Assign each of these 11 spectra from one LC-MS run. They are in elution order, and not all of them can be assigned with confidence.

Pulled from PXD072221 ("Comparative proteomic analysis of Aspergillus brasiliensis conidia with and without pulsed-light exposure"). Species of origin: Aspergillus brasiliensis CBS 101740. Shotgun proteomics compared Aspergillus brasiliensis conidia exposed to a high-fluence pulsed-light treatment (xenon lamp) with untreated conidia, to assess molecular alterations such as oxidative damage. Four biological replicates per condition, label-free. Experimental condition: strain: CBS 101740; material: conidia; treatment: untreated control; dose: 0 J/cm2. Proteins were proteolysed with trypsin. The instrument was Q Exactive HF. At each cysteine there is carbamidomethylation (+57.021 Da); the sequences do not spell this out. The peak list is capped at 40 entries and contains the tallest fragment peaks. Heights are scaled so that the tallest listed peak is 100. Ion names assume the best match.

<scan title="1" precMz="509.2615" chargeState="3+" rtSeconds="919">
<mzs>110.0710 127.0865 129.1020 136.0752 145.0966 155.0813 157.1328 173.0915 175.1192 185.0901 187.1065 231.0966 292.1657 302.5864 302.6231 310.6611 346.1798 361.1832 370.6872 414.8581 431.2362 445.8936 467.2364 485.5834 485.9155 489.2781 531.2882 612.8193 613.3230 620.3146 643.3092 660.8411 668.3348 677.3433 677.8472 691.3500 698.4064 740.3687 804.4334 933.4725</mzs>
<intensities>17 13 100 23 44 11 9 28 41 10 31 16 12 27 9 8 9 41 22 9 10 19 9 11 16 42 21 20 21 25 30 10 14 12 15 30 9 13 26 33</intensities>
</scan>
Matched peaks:
| m/z | ion |
|---|---|
| 136.0752 | Y immonium |
| 145.0966 | a2 |
| 155.0813 | b2-H2O |
| 173.0915 | b2 |
| 175.1192 | y1 |
| 231.0966 | internal TE |
| 292.1657 | internal YK |
| 310.6611 | y5++ |
| 346.1798 | y6++ |
| 361.1832 | y3 |
| 467.2364 | y8++ |
| 489.2781 | y4 |
| 531.2882 | y9++ |
| 612.8193 | y10++ |
| 613.3230 | y10++ isotope |
| 620.3146 | y5 |
| 668.3348 | y11-H2O++ |
| 677.3433 | y11++ |
| 677.8472 | y11++ isotope |
| 691.3500 | y6 |
| 804.4334 | y7 |
| 933.4725 | y8 |
Suggested sequence: ATEYKELAMKGER (0.99)
Chemical formula: C65H108N18O22S; Protein match: Uncharacterized protein (ASPBRDRAFT_119451, A0A1L9USW0); Residues: 750-762; Precursor neutral mass: 1524.763 Da

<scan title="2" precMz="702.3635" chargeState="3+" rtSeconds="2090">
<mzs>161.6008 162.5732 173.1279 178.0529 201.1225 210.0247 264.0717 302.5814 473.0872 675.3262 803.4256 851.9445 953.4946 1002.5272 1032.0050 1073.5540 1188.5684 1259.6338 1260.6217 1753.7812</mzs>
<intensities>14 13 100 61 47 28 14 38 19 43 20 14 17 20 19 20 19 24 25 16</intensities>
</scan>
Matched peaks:
| m/z | ion |
|---|---|
| 173.1279 | a2 |
| 201.1225 | b2 |
| 675.3262 | y7 |
| 803.4256 | y8 |
| 851.9445 | y18++ |
| 1002.5272 | y10 |
| 1073.5540 | y11 |
| 1188.5684 | y12 |
| 1259.6338 | y13 |
Suggested sequence: TVTTTASAIADAAQKPDAASSK (0.90)
Chemical formula: C87H149N25O35; Protein match: cysteine--tRNA ligase (ASPBRDRAFT_114710, A0A1L9UZW4); Residues: 186-207; Precursor neutral mass: 2104.069 Da

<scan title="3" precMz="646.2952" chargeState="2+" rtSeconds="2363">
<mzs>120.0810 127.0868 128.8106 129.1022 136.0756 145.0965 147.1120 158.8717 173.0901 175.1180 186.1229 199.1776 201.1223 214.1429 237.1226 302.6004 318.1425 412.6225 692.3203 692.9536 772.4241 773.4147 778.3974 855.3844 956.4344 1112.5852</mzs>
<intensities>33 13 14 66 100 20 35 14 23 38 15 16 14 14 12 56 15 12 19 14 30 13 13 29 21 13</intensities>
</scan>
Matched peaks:
| m/z | ion |
|---|---|
| 129.1022 | y1-H2O |
| 136.0756 | Y immonium |
| 145.0965 | a2 |
| 147.1120 | y1 |
| 173.0901 | b2 |
| 318.1425 | b3-H2O |
| 692.3203 | y6 |
| 855.3844 | y7 |
| 956.4344 | y8 |
Suggested sequence: ATYTYADEVMK (0.99)
Chemical formula: C57H86N12O20S; Protein match: Uncharacterized protein (ASPBRDRAFT_52813, A0A1L9UTF4); Residues: 365-375; Precursor neutral mass: 1290.576 Da

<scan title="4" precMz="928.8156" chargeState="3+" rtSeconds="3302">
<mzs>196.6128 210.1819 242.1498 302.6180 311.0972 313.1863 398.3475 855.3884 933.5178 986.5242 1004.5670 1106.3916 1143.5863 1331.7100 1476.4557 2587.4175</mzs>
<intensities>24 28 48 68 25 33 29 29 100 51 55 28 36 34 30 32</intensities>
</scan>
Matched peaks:
| m/z | ion |
|---|---|
| 242.1498 | b3 |
| 313.1863 | b4 |
| 933.5178 | y8 |
| 986.5242 | y18++ |
| 1004.5670 | y9 |
| 1143.5863 | y22++ |
Suggested sequence: AAVAWGAGEPLSVEDVEVAPPKAHEVR (0.60)
Precursor neutral mass: 2783.425 Da

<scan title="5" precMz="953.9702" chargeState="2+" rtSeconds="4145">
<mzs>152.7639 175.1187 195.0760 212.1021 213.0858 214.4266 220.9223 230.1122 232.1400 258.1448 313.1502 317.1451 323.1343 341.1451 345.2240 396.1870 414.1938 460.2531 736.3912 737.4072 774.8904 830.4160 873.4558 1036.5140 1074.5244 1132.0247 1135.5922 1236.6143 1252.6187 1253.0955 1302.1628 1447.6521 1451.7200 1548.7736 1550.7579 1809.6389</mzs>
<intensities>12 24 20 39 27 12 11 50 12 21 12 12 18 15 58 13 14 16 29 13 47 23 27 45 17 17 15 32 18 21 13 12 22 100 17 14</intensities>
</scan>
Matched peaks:
| m/z | ion |
|---|---|
| 175.1187 | y1 |
| 212.1021 | internal TQ-H2O |
| 213.0858 | b2-H2O |
| 230.1122 | internal TQ |
| 232.1400 | y2 |
| 313.1502 | internal QPS |
| 317.1451 | internal SQT |
| 341.1451 | b3-H2O |
| 345.2240 | y3 |
| 414.1938 | internal TQPS |
| 460.2531 | y4 |
| 736.3912 | y6 |
| 774.8904 | y13++ |
| 830.4160 | y14-NH3++ |
| 873.4558 | y7 |
| 1036.5140 | y8 |
| 1135.5922 | y9 |
| 1451.7200 | y12 |
| 1548.7736 | y13 |
Suggested sequence: [Acetyl]-STQPSQTVYHYLDIGR (0.99)
Chemical formula: C84H127N23O28; Protein match: Glutathione S-transferase (ASPBRDRAFT_126401, A0A1L9UJC9); Residues: 2-17; Precursor neutral mass: 1905.926 Da

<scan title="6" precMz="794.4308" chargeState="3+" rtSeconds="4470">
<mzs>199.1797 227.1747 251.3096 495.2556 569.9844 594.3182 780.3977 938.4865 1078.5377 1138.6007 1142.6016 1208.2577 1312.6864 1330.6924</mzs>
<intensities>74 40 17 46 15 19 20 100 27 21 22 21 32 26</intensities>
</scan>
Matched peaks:
| m/z | ion |
|---|---|
| 199.1797 | a2 |
| 227.1747 | b2 |
| 495.2556 | y4 |
| 594.3182 | y5 |
| 938.4865 | y9 |
| 1138.6007 | y11 |
| 1142.6016 | b10 |
| 1312.6864 | b12-H2O |
| 1330.6924 | b12 |
Suggested sequence: ILESRPLFEGTSIGSSIVSNFK (0.90)
Chemical formula: C107H173N27O34; Protein match: Nudix hydrolase domain-containing protein (ASPBRDRAFT_117170, A0A1L9UY41); Residues: 341-362; Precursor neutral mass: 2380.271 Da

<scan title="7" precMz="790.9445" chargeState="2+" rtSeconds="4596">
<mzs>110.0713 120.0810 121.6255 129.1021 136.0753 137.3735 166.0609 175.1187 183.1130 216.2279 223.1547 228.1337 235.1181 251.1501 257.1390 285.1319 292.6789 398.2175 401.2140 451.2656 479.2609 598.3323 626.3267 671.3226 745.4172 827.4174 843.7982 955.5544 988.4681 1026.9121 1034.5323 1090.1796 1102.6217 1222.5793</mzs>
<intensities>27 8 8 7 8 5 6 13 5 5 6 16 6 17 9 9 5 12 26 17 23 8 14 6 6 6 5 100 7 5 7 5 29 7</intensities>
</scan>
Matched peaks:
| m/z | ion |
|---|---|
| 110.0713 | H immonium |
| 120.0810 | F immonium |
| 175.1187 | y1 |
| 223.1547 | internal LH-CO |
| 251.1501 | internal LH |
| 257.1390 | internal HF-CO |
| 285.1319 | internal HF |
| 398.2175 | internal LHF |
| 451.2656 | a4 |
| 479.2609 | b4 |
| 598.3323 | a5 |
| 626.3267 | b5 |
| 745.4172 | y7 |
| 955.5544 | y9 |
| 1102.6217 | y10 |
Suggested sequence: IDLHFPLGLEVTAR (0.90)
Chemical formula: C73H117N19O20; Protein match: DUF6699 domain-containing protein (ASPBRDRAFT_122521, A0A1L9UR25); Residues: 91-104; Precursor neutral mass: 1579.874 Da

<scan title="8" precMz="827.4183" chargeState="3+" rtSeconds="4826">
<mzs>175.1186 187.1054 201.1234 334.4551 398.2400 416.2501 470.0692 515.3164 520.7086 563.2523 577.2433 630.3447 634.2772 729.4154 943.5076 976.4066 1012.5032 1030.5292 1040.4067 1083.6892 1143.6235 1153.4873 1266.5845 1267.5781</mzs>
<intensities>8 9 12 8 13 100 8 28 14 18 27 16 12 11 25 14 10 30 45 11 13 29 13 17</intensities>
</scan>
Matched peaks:
| m/z | ion |
|---|---|
| 201.1234 | y2-NH3 |
| 398.2400 | y4-H2O |
| 416.2501 | y4 |
| 515.3164 | y5 |
| 520.7086 | b10++ |
| 577.2433 | b11++ |
| 630.3447 | y6 |
| 729.4154 | y7 |
| 943.5076 | y9 |
| 976.4066 | b10-CH4SO |
| 1030.5292 | y10 |
| 1040.4067 | b10 |
| 1143.6235 | y11 |
| 1153.4873 | b11 |
| 1266.5845 | b12 |
| 1267.5781 | b12 isotope |
Suggested sequence: GADRM[Oxidation]SSFGDILALSDVVDVPTAK (0.90)
Chemical formula: C106H174N28O38S; Protein match: MGS-like domain-containing protein (ASPBRDRAFT_44222, A0A1L9UI06); Residues: 307-330; Precursor neutral mass: 2479.233 Da

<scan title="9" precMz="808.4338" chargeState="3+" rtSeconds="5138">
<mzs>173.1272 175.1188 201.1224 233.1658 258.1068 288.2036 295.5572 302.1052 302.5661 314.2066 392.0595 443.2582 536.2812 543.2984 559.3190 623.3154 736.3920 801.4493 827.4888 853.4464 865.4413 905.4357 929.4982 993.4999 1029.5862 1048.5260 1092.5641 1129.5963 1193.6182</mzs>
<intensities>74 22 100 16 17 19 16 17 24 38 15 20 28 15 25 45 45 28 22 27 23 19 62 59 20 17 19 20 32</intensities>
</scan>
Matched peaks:
| m/z | ion |
|---|---|
| 173.1272 | a2 |
| 175.1188 | y1 |
| 201.1224 | b2 |
| 258.1068 | internal QE |
| 288.2036 | y2 |
| 314.2066 | b3 |
| 443.2582 | b4-H2O |
| 536.2812 | y4 |
| 559.3190 | y5-CH4SO |
| 623.3154 | y5 |
| 736.3920 | y6 |
| 865.4413 | y7 |
| 929.4982 | y8-CH4SO |
| 993.4999 | y8 |
| 1092.5641 | y9 |
| 1193.6182 | y10 |
Suggested sequence: TVLFVGDGSLQLTVQELSTM[Oxidation]IR (0.99)
Chemical formula: C106H179N27O35S; Protein match: Pyruvate decarboxylase (ASPBRDRAFT_116396, A0A1L9UWP5); Residues: 445-466; Precursor neutral mass: 2422.280 Da

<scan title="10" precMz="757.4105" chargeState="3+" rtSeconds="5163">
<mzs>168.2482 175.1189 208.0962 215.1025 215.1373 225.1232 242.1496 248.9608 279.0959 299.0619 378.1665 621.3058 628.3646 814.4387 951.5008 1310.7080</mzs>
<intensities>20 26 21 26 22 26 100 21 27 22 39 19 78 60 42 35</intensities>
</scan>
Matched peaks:
| m/z | ion |
|---|---|
| 215.1025 | internal VD |
| 225.1232 | b2-NH3 |
| 242.1496 | b2 |
| 279.0959 | internal DY |
| 378.1665 | internal VDY |
| 628.3646 | y6 |
| 814.4387 | y7 |
| 951.5008 | y8 |
| 1310.7080 | y11 |
Suggested sequence: LQVDYIDLFLVHWPIAAEK (0.90)
Chemical formula: C110H164N24O28; Protein match: D-xylose reductase [NAD(P)H] (ASPBRDRAFT_40027, A0A1L9USV6); Residues: 105-123; Precursor neutral mass: 2269.210 Da

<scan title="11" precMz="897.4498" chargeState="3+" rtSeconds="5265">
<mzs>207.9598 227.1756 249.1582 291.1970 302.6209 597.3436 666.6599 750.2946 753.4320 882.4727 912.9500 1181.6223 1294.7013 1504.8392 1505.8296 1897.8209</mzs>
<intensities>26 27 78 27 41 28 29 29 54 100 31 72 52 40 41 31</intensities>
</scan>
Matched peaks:
| m/z | ion |
|---|---|
| 227.1756 | internal IL |
| 249.1582 | a2 |
| 597.3436 | y5 |
| 753.4320 | y7 |
| 882.4727 | y8 |
| 912.9500 | y16++ |
| 1181.6223 | y11 |
| 1294.7013 | y12 |
| 1504.8392 | y14 |
| 1505.8296 | y14 isotope |
Suggested sequence: IYPTYDLCCPILDAIEGVTHALR (0.90)
Chemical formula: C120H188N30O36S2; Protein match: glutamate--tRNA ligase (ASPBRDRAFT_157151, A0A1L9UCD9); Residues: 384-406; Precursor neutral mass: 2689.328 Da